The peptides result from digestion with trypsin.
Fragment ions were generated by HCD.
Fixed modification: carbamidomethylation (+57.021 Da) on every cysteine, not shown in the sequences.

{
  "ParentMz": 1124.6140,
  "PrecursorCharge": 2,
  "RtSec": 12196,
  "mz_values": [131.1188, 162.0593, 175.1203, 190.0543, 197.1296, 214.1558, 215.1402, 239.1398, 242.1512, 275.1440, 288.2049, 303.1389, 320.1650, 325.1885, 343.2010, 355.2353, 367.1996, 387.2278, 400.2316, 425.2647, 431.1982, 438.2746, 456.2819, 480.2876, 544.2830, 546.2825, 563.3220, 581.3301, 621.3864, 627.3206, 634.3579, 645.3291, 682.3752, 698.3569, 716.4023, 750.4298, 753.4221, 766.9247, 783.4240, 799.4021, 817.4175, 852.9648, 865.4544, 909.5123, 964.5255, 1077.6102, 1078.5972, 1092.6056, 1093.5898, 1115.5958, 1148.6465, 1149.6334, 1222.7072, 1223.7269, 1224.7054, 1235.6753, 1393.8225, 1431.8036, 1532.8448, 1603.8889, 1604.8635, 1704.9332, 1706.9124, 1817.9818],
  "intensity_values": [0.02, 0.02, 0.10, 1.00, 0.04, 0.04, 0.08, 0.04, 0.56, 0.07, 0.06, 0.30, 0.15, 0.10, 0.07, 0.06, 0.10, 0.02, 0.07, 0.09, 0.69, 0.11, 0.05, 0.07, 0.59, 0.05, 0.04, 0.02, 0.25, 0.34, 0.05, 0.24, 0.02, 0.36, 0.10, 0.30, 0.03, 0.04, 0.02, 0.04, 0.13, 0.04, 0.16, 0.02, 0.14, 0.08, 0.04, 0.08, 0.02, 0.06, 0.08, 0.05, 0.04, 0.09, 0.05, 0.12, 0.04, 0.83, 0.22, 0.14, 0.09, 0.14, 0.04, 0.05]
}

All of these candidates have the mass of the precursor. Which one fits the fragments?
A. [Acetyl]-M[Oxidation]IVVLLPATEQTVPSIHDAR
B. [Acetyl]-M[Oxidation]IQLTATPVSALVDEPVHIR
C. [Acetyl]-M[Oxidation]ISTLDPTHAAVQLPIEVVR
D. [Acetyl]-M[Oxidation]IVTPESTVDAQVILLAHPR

[Acetyl]-M[Oxidation]IQLTATPVSALVDEPVHIR, option B. Ion types: b and y; matched: 4 for A, 24 for B, 4 for C and 3 for D.

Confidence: confident
Ions assigned: 175.12 y1, 288.20 y2, 425.26 y3, 621.39 y5, 750.43 y6, 865.45 y7, 964.53 y8, 1077.61 y9, 1148.65 y10, 1235.68 y11, 1431.80 y13, 716.40 y13^2+, 1532.84 y14, 766.92 y14^2+, 1603.89 y15, 1704.93 y16, 852.96 y16^2+, 909.51 y17^2+, 190.05 b1, 303.14 b2, 431.20 b3, 544.28 b4, 645.33 b5, 817.42 b7, 239.14 b2-CH4SO, 367.20 b3-CH4SO, 480.29 b4-CH4SO, 581.33 b5-CH4SO, 627.32 b5-H2O, 698.36 b6-H2O, 753.42 b7-CH4SO, 799.40 b7-H2O, 162.06 a1, 275.14 a2, 1092.61 p-CH4SO^2+, 1115.60 p-H2O^2+, 197.13 int PV, 214.16 int IQ-CO, 215.14 int LT, 242.15 int IQ, 325.19 int QLT-H2O, 343.20 int QLT, 355.24 int IQL, 387.23 int LTAT, 456.28 int IQLT